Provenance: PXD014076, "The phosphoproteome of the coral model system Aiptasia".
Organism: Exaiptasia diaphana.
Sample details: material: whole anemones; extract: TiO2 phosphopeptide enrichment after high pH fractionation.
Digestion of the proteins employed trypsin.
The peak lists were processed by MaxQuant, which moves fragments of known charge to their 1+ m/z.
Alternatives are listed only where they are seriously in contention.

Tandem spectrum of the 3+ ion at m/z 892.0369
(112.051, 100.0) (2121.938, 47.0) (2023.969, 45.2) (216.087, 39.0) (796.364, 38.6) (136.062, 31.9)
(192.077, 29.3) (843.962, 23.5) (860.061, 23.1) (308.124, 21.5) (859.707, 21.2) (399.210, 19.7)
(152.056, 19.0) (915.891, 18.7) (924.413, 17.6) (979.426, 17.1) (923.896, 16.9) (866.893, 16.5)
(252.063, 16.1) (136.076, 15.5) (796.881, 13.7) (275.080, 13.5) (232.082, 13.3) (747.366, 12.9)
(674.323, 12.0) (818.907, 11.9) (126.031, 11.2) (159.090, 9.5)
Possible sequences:
1. YSGFFQDGT(ph)PLTGSRAS(ph)DLDHSR (less likely, 25%)
2. YSGFFQDGT(ph)PLTGS(ph)RASDLDHSR (less likely, 20%)
3. YSGFFQDGT(ph)PLT(ph)GSRASDLDHSR (less likely, 10%)
Observed mass: 2673.089 Da
Interpreted peaks (first sequence): y(3) at 399.210, y(14)²⁺ at 796.364, b(3) at 308.124, y(14)-H3PO4²⁺ at 747.366, y(17)-H3PO4²⁺ at 923.896, y(19)-H3PO4 at 2121.938, immonium Y at 136.076